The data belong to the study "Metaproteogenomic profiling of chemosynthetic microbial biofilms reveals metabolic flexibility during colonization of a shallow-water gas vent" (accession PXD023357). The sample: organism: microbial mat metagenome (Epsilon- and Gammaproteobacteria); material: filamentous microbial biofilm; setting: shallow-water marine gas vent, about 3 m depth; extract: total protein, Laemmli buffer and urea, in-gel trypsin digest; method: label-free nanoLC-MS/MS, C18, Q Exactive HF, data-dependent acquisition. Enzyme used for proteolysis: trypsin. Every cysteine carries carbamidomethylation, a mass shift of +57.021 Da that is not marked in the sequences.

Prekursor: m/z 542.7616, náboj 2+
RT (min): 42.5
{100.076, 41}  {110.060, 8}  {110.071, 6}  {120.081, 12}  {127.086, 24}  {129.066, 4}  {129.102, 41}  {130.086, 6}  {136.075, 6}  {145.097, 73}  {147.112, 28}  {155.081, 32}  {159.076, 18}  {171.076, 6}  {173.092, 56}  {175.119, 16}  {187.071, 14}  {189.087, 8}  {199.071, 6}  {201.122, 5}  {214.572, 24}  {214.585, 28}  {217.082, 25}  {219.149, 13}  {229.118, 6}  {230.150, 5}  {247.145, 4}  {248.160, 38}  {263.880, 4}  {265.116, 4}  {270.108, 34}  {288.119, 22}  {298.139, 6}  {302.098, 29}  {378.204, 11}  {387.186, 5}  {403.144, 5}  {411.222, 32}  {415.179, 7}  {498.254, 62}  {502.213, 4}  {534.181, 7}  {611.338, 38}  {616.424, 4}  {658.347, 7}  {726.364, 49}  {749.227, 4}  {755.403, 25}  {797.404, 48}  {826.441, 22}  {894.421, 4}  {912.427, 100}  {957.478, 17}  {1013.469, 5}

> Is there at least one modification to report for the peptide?
No, none.

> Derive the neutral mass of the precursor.
Evaluating 2 × (m/z − 1.00728) gives 1083.509 Da.

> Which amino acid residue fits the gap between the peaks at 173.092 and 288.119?
Gap of 115.027 observed, consistent with residue mass 115.027 for aspartate (D).

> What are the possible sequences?
1. ATDADISYTK 99%

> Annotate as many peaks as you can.
  147.112 y1
  248.160 y2
  411.222 y3
  498.254 y4
  611.338 y5
  726.364 y6
  797.404 y7
  912.427 y8
  1013.469 y9
  173.092 b2
  288.119 b3
  129.102 y1-H2O
  130.086 y1-NH3
  230.150 y2-H2O
  894.421 y8-H2O
  155.081 b2-H2O
  270.108 b3-H2O
  145.097 a2
  159.076 internal-DA-CO
  187.071 internal-DA
  189.087 internal-TD-CO
  199.071 internal-TD-H2O
  201.122 internal-IS
  217.082 internal-TD
  229.118 internal-DI
  265.116 internal-YT
  302.098 internal-DAD
  387.186 internal-ADIS
  403.144 internal-TDAD
  415.179 internal-DADI
  136.075 Y immonium